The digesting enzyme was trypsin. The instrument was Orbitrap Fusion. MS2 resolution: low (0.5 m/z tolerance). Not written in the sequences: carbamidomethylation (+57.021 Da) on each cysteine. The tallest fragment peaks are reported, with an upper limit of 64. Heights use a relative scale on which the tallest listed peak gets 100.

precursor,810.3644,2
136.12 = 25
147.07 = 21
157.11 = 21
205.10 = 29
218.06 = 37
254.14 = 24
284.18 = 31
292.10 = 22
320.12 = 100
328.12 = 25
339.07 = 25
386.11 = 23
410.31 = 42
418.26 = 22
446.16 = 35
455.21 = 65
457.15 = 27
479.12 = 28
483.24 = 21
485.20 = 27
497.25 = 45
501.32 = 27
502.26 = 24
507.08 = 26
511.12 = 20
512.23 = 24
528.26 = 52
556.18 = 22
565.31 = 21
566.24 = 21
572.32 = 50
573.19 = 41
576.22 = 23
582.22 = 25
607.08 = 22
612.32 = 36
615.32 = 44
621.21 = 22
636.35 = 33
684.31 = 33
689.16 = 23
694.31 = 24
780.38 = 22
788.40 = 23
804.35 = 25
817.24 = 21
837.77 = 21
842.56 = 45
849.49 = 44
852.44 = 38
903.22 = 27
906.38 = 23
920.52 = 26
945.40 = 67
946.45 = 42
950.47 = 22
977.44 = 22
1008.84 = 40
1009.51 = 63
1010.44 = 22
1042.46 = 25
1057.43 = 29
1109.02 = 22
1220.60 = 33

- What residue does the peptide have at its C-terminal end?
  K = lysine.

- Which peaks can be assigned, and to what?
  b(3) 320.12, a(4) 455.21, y(9) 1009.51, y(8) 849.49, y(2) 218.06, y(6) 636.35, b(2) 205.10, immonium Y 136.12, y(4) 418.26, y(9) iso1 1010.44, a(3) 292.10, b(4) 483.24, y(5) 565.31, y(1) 147.07

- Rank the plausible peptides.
  FGDYQCNVAM(+15.99)SLAK
Match probability: 0.99
Not ruled out: nothing close

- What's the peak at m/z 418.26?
  What appears at m/z 418.26 is y(4), namely the last 4 residues (SLAK), charge 1+.